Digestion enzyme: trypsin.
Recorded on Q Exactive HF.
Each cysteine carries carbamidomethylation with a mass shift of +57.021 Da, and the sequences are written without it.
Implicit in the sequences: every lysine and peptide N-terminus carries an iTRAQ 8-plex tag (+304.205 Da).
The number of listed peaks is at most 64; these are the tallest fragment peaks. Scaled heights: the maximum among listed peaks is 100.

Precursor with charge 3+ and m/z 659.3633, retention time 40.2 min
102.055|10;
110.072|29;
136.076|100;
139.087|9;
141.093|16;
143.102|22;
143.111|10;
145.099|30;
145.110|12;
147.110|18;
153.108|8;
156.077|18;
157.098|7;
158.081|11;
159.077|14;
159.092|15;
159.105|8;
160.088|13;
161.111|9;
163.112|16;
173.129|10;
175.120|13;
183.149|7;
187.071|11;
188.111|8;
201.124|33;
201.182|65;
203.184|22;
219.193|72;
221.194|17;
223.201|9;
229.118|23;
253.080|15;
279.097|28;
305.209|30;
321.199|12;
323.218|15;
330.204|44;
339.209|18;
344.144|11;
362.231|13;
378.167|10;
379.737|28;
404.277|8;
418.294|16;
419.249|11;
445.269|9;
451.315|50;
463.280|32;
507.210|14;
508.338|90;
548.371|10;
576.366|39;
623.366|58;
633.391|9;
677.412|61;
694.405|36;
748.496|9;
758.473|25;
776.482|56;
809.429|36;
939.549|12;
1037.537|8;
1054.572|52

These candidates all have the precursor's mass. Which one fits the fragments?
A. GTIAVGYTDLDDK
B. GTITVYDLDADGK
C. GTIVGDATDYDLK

B (GTITVYDLDADGK). Matched b and y ions stand at 4 for A, 13 for B and 4 for C.

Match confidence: 0.99
Matched peaks: {"y1+": 451.315, "y2+": 508.338, "y3+": 623.366, "y4+": 694.405, "y5+": 809.429, "y7+": 1037.537, "b1+": 362.231, "b2+": 463.280, "b3+": 576.366, "b4+": 677.412, "b5+": 776.482, "b6+": 939.549, "b7+": 1054.572, "b2-H2O+": 445.269, "b5-H2O+": 758.473, "a3+": 548.371, "internal DA-CO": 159.077, "internal TV-CO": 173.129, "internal DA": 187.071, "internal TV": 201.124, "internal DL": 229.118, "internal YD": 279.097, "internal DLD": 344.144, "internal VYD": 378.167, "internal YDLD": 507.210, "imm(Y)": 136.076}